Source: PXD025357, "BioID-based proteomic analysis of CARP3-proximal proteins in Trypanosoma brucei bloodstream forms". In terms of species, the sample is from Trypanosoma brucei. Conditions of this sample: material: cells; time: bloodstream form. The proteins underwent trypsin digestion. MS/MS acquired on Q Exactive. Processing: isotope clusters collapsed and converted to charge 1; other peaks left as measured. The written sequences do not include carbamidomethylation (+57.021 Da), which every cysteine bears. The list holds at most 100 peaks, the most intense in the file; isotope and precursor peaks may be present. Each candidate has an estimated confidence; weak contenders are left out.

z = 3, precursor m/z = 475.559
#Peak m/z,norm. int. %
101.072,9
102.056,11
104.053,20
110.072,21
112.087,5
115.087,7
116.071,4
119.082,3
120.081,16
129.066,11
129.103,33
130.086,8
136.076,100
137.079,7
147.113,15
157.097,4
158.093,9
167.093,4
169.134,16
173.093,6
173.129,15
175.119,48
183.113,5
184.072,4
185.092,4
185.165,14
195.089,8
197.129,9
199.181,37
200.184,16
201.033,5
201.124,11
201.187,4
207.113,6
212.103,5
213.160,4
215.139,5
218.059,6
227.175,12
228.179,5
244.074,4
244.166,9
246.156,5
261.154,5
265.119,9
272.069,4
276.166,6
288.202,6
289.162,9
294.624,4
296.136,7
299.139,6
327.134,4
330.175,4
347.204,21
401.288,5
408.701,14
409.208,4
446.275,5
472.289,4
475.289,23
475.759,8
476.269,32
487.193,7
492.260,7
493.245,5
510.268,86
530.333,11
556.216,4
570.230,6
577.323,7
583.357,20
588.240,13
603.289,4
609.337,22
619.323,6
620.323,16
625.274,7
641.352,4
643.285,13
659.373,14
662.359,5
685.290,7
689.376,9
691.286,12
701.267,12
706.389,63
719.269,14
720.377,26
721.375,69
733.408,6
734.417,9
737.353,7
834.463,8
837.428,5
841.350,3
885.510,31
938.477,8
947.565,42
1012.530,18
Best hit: YEGHTMPVYTAR
Assignment confidence: almost certain, 99%
Modified residues: none
Matched intensity: 38%
Cleavages seen: 8 of 11
Observed mass: 1423.655 Da
Assignments:
175.119  y1
246.156  y2
347.204  y3
510.268  y4
609.337  y5
706.389  y6
837.428  y7
938.477  y8
487.193  b4
588.240  b5
294.624  b5^2+
158.093  y1-17
330.175  y3-17
492.260  y4-18
493.245  y4-17
570.230  b5-18
701.267  b6-18
265.119  a2
296.136  int(GHT)
102.056  E immonium
104.053  M immonium
110.072  H immonium
112.087  R-17 immonium
136.076  Y immonium
137.079  Y immonium iso1